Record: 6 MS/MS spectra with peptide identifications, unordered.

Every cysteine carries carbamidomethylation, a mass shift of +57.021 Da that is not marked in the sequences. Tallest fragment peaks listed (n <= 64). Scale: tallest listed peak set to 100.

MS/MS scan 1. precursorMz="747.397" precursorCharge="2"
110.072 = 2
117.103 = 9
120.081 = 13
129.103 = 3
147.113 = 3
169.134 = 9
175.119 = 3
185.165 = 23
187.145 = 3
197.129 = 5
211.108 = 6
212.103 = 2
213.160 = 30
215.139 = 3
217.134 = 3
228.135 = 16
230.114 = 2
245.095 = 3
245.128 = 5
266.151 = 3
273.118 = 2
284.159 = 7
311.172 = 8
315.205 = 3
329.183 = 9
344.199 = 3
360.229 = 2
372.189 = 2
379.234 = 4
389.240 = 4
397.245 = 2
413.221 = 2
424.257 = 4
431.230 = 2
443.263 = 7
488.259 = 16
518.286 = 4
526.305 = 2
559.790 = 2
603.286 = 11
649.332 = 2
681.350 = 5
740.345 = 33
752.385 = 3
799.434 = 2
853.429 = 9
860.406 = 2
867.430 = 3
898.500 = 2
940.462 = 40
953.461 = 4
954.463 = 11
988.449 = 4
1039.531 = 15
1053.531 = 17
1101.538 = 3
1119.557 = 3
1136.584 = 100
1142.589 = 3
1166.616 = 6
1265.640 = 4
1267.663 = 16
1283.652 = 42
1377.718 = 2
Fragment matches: y1 +K (147.113) | y3 +LE (389.240) | y4 +E (518.286) | y5 +Y (681.350) | y6 +A (752.385) | y8 +SN (953.461) | b2 +VQ (228.135) | b3 +T (329.183) | y1-H2O (129.103) | b2-NH3 (211.108) | b3-H2O (311.172) | b4-H2O (424.257)
Possible sequences:
  VQTIVSNAYELEK: 0.90
Matched intensity: 12% | Bonds covered: 8 of 12 | From protein: Alanine dehydrogenase (ald2, A0ABY3Z976) | Organism: Streptomyces rimosus | Order not fixed by the main ion series: V1-Q2, I4-V5, S6-N7, L11-E12

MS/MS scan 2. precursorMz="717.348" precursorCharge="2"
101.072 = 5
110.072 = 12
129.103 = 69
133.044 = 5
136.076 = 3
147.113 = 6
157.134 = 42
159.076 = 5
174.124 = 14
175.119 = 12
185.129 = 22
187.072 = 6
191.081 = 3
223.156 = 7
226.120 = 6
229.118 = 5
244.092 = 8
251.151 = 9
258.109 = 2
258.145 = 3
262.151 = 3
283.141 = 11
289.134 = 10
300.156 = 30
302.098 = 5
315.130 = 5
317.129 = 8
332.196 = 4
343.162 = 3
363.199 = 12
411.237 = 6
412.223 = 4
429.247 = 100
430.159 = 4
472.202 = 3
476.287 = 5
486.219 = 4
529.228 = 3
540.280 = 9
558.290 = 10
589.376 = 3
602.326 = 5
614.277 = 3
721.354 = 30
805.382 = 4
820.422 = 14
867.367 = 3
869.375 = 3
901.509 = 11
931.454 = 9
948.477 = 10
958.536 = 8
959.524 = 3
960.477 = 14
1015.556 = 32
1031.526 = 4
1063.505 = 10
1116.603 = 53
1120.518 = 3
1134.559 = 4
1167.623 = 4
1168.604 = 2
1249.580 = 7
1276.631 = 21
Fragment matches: y1 +K (147.113) | y3 +GQ (332.196) | y4 +P (429.247) | y5 +E (558.290) | y6 +Y (721.354) | y7 +V (820.422) | y8 +Q (948.477) | y9 +D (1063.505) | y10 +A (1134.559) | y11 +D (1249.580) | b2 +AL (185.129) | b3 +D (300.156) | b5 +AD (486.219) | b6 +Q (614.277) | y1-H2O (129.103) | y2-NH3 (258.145) | y4-H2O (411.237) | y4-NH3 (412.223) | y5-H2O (540.280) | y8-NH3 (931.454) | a2 (157.134) | int(DA-CO) (159.076) | int(DA) (187.072) | int(LD) (229.118) | int(DQ) (244.092) | int(PGQ) (283.141) | int(DAD) (302.098) | int(ADQ) (315.130) | int(DQV) (343.162) | int(DADQ) (430.159) | immonium Q (101.072) | immonium Y (136.076)
Possible sequences:
  ALDADQVYEPGQK: 0.99
Matched intensity: 61% | Bonds covered: 10 of 12 | From protein: NfeD-like C-terminal domain-containing protein (SRIMR7_32130, A0ABY3Z9T6) | Organism: Streptomyces rimosus | Order not fixed by the main ion series: A1-L2, G11-Q12

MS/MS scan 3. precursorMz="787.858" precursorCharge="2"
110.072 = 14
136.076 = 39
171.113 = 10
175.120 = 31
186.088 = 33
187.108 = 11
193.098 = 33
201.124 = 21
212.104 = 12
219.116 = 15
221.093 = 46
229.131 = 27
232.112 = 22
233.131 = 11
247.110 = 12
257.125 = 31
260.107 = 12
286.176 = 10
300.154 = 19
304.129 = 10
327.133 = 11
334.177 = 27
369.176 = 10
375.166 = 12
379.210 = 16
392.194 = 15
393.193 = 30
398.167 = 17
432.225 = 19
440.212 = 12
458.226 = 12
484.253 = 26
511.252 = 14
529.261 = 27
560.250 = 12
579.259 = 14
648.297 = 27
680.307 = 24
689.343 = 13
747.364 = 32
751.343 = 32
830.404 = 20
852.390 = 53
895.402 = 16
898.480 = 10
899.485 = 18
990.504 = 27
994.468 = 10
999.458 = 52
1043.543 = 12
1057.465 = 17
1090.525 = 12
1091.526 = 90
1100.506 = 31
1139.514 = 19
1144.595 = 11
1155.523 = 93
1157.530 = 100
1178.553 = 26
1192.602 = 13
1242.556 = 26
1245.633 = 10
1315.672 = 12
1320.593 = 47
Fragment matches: y1 +R (175.120) | y3 +QE (432.225) | y5 +TD (648.297) | y6 +V (747.364) | y8 +YM[+15.9949] (1057.465) | b2 +GY (221.093) | b3 +L (334.177) | y7-CH4SO (830.404) | y9-CH4SO (1090.525) | a2 (193.098) | immonium Y (136.076)
Possible sequences:
  GYLSPYM[+15.9949]VTDQER: 0.99
Matched intensity: 20% | Bonds covered: 7 of 12 | From protein: Chaperonin GroEL (groL2, A0ABY3Z609) | Organism: Streptomyces rimosus | Order not fixed by the main ion series: G1-Y2, S4-P5, Y6-M7, T9-D10, Q11-E12

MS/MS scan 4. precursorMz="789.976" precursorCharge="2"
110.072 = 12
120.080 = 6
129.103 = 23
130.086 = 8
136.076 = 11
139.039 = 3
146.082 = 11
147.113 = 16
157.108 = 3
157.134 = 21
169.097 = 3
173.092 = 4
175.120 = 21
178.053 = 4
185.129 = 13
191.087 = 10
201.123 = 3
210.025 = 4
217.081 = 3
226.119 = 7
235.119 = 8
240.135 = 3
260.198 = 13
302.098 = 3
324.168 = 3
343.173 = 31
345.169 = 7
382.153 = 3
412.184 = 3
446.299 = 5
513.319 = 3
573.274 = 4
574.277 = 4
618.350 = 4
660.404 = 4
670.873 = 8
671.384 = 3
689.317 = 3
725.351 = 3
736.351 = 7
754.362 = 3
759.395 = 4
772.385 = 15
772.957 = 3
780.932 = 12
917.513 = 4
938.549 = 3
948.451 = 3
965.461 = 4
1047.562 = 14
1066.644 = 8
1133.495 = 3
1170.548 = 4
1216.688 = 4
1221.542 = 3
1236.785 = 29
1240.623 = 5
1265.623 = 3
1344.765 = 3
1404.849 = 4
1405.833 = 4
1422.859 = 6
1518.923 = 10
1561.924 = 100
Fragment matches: y1 +R (175.120) | y5 (513.319) | y13 (1236.785) | y15 +AD (1422.859) | b3 +RAD (343.173) | b10 (938.549) | b11 +K (1066.644) | b15 (1404.849) | y1-H2O (157.108) | y15-NH3 (1405.833)
Possible sequences:
  RADAAGGLLIKPLAGR: 0.90
Matched intensity: 20% | Bonds covered: 5 of 15 | From protein: Mycothiol-dependent maleylpyruvate isomerase metal-binding domain-containing protein (SRIMR7_30865, A0ABY3Z9X1) | Organism: Streptomyces rimosus | Order not fixed by the main ion series: A2-D3, A4-I10, P12-G15

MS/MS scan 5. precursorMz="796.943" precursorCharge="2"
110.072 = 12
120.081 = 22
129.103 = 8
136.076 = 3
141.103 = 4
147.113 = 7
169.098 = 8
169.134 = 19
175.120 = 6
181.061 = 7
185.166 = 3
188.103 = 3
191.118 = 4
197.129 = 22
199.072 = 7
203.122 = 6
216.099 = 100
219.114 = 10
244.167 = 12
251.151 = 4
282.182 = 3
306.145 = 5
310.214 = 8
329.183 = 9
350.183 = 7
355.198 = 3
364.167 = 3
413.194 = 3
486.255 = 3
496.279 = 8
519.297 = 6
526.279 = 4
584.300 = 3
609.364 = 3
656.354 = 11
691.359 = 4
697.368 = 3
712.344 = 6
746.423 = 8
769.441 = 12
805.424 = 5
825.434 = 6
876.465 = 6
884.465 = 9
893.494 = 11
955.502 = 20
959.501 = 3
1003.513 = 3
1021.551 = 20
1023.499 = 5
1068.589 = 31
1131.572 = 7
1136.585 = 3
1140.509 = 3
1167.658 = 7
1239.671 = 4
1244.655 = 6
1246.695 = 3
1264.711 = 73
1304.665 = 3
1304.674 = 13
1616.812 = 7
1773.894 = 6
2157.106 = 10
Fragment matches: y1 +K (147.113) | y2 +P (244.167) | y4 +FQ (519.297) | y5 +H (656.354) | y6 +I (769.441) | y7 +D (884.465) | y8 +A (955.502) | y9 +I (1068.589) | y10 +V (1167.658) | y11 +P (1264.711) | b2 +SQ (216.099) | b3 +I (329.183) | y1-H2O (129.103) | y3-NH3 (355.198) | y9-NH3++ (526.279) | y11-H2O (1246.695) | b2-NH3 (199.072) | a2 (188.103) | int(PV-CO) (169.134) | int(PV) (197.129) | int(IH) (251.151) | int(IPV) (310.214) | int(HFQ) (413.194) | int(PVIAD) (496.279) | int(PVIADI) (609.364) | immonium H (110.072) | immonium F (120.081)
Possible sequences:
  SQIPVIADIHFQPK: 0.99
Matched intensity: 66% | Bonds covered: 11 of 13 | Order not fixed by the main ion series: S1-Q2, F11-Q12

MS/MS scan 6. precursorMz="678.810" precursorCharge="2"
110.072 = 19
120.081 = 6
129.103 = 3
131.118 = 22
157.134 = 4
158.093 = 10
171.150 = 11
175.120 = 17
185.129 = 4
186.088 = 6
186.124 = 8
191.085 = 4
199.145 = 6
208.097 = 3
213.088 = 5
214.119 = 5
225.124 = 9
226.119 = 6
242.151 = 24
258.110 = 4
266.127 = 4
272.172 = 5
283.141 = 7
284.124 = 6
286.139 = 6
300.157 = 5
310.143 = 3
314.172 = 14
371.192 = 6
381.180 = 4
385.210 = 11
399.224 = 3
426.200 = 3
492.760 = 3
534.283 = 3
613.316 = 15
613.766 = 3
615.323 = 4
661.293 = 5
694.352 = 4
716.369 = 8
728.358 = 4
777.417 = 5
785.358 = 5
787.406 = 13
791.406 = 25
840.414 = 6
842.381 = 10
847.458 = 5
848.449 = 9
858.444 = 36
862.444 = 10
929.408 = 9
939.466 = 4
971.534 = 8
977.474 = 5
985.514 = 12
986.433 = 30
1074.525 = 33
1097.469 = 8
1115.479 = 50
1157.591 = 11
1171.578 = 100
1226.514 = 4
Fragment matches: y1 +R (175.120) | y4 +FQY (613.316) | y6 +GD (785.358) | y7 +G (842.381) | y8 +S (929.408) | y9 +G (986.433) | y10 +E (1115.479) | b2 +LQ (242.151) | b3 +E (371.192) | y1-NH3 (158.093) | y10-H2O (1097.469) | y11-NH3 (1226.514) | b2-NH3 (225.124) | immonium F (120.081)
Possible sequences:
  LQEGSGGDFQYR: 0.99
Matched intensity: 29% | Bonds covered: 7 of 11 | From protein: Extracellular small neutral protease (snpA2, A0ABY3Z0G6) | Organism: Streptomyces rimosus | Order not fixed by the main ion series: L1-Q2, G7-D8, F9-Y11

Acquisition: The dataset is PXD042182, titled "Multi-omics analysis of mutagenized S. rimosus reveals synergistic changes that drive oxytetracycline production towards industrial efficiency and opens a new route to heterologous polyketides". Sample: Streptomyces rimosus subsp. rimosus. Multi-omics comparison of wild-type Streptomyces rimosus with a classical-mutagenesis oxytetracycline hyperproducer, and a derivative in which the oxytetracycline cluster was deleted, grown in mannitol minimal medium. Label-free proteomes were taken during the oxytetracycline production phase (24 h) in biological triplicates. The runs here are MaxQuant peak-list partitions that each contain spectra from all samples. Peptides were generated by digestion with trypsin. Acquired on Q Exactive HF. Fragment peaks have been charge-reduced to 1+ wherever their charge could be determined.